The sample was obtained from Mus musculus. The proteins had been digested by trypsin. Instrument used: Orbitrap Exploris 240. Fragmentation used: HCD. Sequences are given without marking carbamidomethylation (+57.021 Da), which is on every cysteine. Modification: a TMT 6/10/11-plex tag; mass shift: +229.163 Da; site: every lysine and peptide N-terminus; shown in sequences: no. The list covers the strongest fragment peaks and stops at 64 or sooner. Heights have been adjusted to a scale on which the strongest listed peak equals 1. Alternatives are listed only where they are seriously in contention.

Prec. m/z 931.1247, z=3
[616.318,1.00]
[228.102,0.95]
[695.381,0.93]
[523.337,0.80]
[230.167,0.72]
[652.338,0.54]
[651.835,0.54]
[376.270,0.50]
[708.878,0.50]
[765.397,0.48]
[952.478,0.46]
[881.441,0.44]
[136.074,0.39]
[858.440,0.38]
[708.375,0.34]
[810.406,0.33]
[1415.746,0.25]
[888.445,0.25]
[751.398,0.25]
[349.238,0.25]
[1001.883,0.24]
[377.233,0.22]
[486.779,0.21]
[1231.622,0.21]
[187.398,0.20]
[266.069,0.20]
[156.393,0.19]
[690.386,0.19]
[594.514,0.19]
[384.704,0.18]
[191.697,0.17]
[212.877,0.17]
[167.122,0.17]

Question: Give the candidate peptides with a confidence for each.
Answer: FPNRLNMEAINYM(ox)AADGDFK [0.99]

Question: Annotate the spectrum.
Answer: b8++ at 616.318, y4 at 695.381, y2 at 523.337, whole tag at 230.167, b9++ 13C at 652.338, b9++ at 651.835, y1 at 376.270, b10++ 13C at 708.878, b11++ at 765.397, y7 at 952.478, y6 at 881.441, immonium Y at 136.074, b10++ at 708.375, y5 at 810.406, b10 at 1415.746, a1 at 349.238, b1 at 377.233, b8 at 1231.622

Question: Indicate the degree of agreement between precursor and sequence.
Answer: Calc. m/z 931.1364, error -12.6 ppm.

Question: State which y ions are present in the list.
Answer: y1, y2, y4, y5, y6 and y7.

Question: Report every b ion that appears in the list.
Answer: b1, b8, b9, b10 and b11.

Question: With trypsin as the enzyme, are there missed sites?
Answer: Yes; the enzyme missed 1, after R4.